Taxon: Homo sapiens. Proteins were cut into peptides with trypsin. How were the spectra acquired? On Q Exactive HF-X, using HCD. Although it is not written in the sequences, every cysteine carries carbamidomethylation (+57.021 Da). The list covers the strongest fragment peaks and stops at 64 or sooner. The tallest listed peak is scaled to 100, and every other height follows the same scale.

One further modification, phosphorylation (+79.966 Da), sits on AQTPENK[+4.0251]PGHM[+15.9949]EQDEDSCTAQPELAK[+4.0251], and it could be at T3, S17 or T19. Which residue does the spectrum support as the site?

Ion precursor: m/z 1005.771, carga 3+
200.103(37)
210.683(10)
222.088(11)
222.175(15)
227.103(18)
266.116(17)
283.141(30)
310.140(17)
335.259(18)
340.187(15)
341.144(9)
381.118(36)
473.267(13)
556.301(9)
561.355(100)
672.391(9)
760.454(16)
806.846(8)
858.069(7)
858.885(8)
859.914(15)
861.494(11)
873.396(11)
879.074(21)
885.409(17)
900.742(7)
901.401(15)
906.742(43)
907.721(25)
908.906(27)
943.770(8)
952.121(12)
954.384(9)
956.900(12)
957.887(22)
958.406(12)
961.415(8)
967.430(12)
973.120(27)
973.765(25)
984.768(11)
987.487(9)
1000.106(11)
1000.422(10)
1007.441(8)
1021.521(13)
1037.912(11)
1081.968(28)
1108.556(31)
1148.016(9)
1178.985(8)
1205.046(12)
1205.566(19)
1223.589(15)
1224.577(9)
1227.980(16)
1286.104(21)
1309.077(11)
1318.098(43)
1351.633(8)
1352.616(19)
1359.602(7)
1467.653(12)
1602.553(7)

AQT[+79.9663]PENK[+4.0251]PGHM[+15.9949]EQDEDSCTAQPELAK[+4.0251], with T3 as the site. Ion evidence (b3 at 381.118, y10 at 1108.556 and y23(2+) at 1318.098) fits T3, not S17. It is T3, and not T19, that fits b3 at 381.118, y10 at 1108.556 and y23(2+) at 1318.098.

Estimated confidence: 99%
Identified fragments: b2 at 200.103; y2 at 222.175; PE internal at 227.103; b3-H3PO4 at 283.141; y3 at 335.259; PEL internal at 340.187; PEN internal at 341.144; b3 at 381.118; PENK[+4.0251] internal at 473.267; y5 at 561.355; y6-NH3 at 672.391; y7 at 760.454; y8 at 861.494; b16(2+) at 954.384; p-H3PO4(3+) at 973.120; p-NH3(3+) at 1000.106; b9 at 1007.441; y9 at 1021.521; y19(2+) at 1081.968; y10 at 1108.556; y20(2+) at 1148.016; b21-H3PO4(2+) at 1178.985; y21(2+) at 1205.046; y11-H2O at 1205.566; y11 at 1223.589; b21(2+) at 1227.980; y23-CH4SO(2+) at 1286.104; y23-H2O(2+) at 1309.077; y23(2+) at 1318.098; y12 at 1352.616; y24-H3PO4(2+) at 1359.602; y13 at 1467.653